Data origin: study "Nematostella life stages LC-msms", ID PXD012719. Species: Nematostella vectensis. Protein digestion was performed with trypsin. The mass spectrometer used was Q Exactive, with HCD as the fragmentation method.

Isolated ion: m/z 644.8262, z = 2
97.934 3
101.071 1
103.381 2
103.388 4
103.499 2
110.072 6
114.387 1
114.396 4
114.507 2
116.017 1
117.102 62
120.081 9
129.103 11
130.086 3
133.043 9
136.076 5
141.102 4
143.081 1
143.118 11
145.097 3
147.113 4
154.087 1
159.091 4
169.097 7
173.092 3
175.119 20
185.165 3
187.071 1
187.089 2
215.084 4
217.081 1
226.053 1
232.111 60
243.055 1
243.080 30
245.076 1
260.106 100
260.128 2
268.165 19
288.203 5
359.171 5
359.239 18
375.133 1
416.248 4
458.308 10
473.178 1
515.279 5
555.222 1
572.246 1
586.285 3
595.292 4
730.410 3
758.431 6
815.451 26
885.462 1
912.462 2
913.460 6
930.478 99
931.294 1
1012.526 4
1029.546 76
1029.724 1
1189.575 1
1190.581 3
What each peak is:
| m/z | ion |
|---|---|
| 260.106 | b2 |
| 930.478 | y8 |
| 1029.546 | y9 |
| 232.111 | a2 |
| 815.451 | y7 |
| 175.119 | y1 |
| 359.239 | y3 |
| 458.308 | y4 |
| 133.043 | C(cam) immonium |
| 913.460 | y8-17 |
| 758.431 | y6 |
| 359.171 | b3 |
| 515.279 | y9^2 |
| 288.203 | y2 |
| 159.091 | W immonium |
| 595.292 | y10^2 |
| 1012.526 | y9-17 |
| 375.133 | internal C[Carbamidomethyl]VN[Deamidated] |
| 1189.575 | y10 |
| 473.178 | internal N[Deamidated]GNW |
Peptide call: VC[Carbamidomethyl]VN[Deamidated]GNWVAIR (prob. 99%)
Mods: carbamidomethylation on C2 and deamidation on N4 | Molecular formula: C56H89N17O16S | Calculated mass: 1287.6394 Da | Precursor error: -1.2 ppm | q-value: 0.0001 | Protein match: Malate dehydrogenase, cytoplasmic (NEMVEDRAFT_v1g185681, A7S4V3) | Residues: 200-210 | Organism: Nematostella vectensis | Neutral mass: 1287.638 Da | Stretches of unproven order: N6-W7